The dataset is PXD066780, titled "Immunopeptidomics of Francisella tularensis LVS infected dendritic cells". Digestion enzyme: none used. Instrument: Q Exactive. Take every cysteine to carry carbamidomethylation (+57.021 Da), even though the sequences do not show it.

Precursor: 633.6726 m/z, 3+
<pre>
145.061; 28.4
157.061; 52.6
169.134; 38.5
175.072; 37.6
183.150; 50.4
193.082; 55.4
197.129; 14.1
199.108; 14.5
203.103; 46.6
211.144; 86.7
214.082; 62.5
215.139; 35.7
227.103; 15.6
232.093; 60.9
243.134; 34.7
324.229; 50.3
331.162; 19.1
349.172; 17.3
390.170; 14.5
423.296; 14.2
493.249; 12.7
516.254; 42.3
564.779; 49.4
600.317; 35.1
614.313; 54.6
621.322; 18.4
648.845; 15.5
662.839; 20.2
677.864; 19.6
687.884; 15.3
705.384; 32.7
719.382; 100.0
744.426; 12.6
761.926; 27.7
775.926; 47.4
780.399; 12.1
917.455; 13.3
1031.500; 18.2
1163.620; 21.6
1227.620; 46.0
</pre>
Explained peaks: 719.38 -> b12++ | 211.14 -> int. PL | 232.09 -> y3-H2O | 193.08 -> y2 | 614.31 -> b10++ | 183.15 -> int. PL-CO | 324.23 -> int. PLI | 564.78 -> b9++ | 775.93 -> b13++ | 1227.62 -> b10 | 516.25 -> b8++ | 169.13 -> int. PV-CO | 175.07 -> y2-H2O | 215.14 -> a2 | 243.13 -> b2 | 145.06 -> int. GS | 1163.62 -> b10-CH4SO | 662.84 -> b11++ | 331.16 -> y4-H2O | 1031.50 -> b8 | 349.17 -> y4 | 390.17 -> b3 | 423.30 -> int. VPLI | 197.13 -> int. PV | 917.46 -> b7 | 780.40 -> b6
ID: LEM(+15.99)YKVHNPVPLIVGSS [99%]
Chemical formula: C86H139N21O25S; Backbone bonds with an ion: 11 of 16; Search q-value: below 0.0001; Source protein: Integrin alpha-X (Itgax, Q9QXH4); Position in protein: 1106-1122; Taxon: Mus musculus; Precursor neutral mass: 1897.996 Da; Order taken from the database: L1-E2, Y4-V6, V14-G15